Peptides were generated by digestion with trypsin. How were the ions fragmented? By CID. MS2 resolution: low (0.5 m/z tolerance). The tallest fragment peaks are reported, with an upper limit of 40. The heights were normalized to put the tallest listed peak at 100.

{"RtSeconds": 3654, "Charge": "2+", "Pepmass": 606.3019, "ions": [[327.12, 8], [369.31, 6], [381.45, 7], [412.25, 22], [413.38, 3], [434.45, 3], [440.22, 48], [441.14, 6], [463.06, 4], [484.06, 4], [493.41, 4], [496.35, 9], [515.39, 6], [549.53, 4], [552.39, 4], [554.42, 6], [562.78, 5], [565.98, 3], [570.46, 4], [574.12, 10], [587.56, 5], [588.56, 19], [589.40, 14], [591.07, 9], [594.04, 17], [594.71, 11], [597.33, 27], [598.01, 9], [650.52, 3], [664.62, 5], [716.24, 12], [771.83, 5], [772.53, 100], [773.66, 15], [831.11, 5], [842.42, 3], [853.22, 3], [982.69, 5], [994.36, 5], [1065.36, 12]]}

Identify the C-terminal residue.
Lysine, written K.

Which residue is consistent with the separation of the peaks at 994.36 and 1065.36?
Between the peaks lies a gap of 71.00, matching alanine (A), for which the residue mass is 71.04.

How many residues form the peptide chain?
It contains 11 residues.

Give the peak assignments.
496.35 = y_4; 772.53 = y_6 +YL; 515.39 = y_9²⁺ +SGI; 327.12 = b_4; 440.22 = b_5 +I; 716.24 = b_7 +YL; 994.36 = b_9 +DY; 1065.36 = b_10 +A; 412.25 = a_5; 597.33 = parent-H2O²⁺; 441.14 = b_5 13C; 773.66 = y_6 13C

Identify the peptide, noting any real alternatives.
[Gln->pyro-Glu]-QASGIYLDYAK (near certain)